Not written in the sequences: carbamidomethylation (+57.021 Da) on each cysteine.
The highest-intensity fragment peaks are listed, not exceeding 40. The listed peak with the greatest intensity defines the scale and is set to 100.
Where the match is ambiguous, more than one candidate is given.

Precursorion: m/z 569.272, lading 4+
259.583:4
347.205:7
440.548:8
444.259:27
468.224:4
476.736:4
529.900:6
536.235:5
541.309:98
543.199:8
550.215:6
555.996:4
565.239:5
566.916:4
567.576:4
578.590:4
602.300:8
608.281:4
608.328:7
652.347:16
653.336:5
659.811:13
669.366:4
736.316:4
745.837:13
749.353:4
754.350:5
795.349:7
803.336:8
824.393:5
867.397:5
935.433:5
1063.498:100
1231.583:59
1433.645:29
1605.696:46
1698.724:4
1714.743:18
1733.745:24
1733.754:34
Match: KRGEHPDDQPASDGDQPPATR, near certain, 99%
Modified residues: none | Share of listed intensity explained: 74% | Bond coverage: 11 of 20 | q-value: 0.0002 | Residues whose order the peaks leave open: K1-H5, P6-D8, P10-A11, A19-R21
Matched peaks:
ion	m/z
y3	347.21
y4	444.26
y5	541.31
y6	669.37
b5	608.33
b8	935.43
b8^2+	468.22
b9	1063.50
b11	1231.58
b12^2+	659.81
b13	1433.65
b14^2+	745.84
b15	1605.70
b16	1733.75
b16^3+	578.59
y6-17	652.35
y8-17	824.39

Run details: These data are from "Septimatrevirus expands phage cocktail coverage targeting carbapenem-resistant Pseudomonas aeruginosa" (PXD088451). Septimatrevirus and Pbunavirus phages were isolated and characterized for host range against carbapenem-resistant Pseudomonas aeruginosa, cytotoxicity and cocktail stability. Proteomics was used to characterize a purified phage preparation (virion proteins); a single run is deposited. Proteins extracted in SDT buffer at 95°C, FASP digestion with trypsin, peptides extracted with formic acid/acetonitrile into PEG-preloaded vials; nanoLC (RSLC, 2-column, 108 min) DDA on timsTOF HT. For digestion, trypsin was used. The peptides were measured on timsTOF HT.